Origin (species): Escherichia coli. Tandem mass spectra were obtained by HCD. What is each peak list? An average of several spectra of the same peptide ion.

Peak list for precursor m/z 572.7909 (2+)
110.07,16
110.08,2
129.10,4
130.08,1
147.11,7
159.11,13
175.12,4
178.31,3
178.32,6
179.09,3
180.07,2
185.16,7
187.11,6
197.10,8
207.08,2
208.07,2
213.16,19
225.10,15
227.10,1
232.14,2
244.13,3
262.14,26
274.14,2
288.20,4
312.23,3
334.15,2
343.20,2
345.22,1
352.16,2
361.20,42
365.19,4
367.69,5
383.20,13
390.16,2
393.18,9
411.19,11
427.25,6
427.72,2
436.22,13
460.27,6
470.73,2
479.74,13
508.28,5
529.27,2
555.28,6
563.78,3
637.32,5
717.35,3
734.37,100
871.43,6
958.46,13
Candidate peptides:
1) SVSHPEYIGR - very strong, 99%
Calculated monoisotopic mass: 1143.5673 Da; Protein match: Uncharacterized protein YbiB (ybiB, P30177); Position in protein: 201-210; Taxon: Escherichia coli; Residues whose order the peaks leave open: none
Fragment assignments: 110.07 [imm(H)], 159.11 [a2], 175.12 [y1], 187.11 [b2], 197.10 [internal-SH-CO], 207.08 [internal-SH-H2O], 225.10 [internal-SH], 227.10 [internal-PE], 232.14 [y2], 274.14 [b3], 345.22 [y3], 367.69 [y6 2+], 383.20 [a4], 390.16 [internal-PEY], 393.18 [b4-H2O], 411.19 [b4], 436.22 [y7 2+], 470.73 [y8-H2O 2+], 479.74 [y8 2+], 508.28 [y4], 529.27 [y9 2+], 563.78 [precursor-H2O 2+], 637.32 [y5], 717.35 [y6-NH3], 734.37 [y6], 871.43 [y7], 958.46 [y8]